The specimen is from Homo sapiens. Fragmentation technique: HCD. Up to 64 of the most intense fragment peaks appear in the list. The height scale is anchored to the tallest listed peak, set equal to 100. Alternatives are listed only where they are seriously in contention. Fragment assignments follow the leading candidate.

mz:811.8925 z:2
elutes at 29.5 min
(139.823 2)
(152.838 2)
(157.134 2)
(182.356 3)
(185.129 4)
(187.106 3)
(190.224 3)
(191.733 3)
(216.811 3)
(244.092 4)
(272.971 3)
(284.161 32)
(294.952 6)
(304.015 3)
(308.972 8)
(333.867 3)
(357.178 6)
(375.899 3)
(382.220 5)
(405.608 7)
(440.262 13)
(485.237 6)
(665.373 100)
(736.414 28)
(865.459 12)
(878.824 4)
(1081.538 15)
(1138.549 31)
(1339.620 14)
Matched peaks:
ion	m/z
a2+	157.134
b2+	185.129
y2+	187.106
internal DQ	244.092
y3+	284.161
b4+	357.178
internal PQR	382.220
y4+	440.262
b5+	485.237
y6+	665.373
y7+	736.414
y8+	865.459
y10+	1081.538
y11+	1138.549
b13+	1339.620
Interpretation: LAGDQGSEEAPQRPPA 99%
Mods: none
Mass error: +0.5 ppm
Measured neutral mass: 1621.770 Da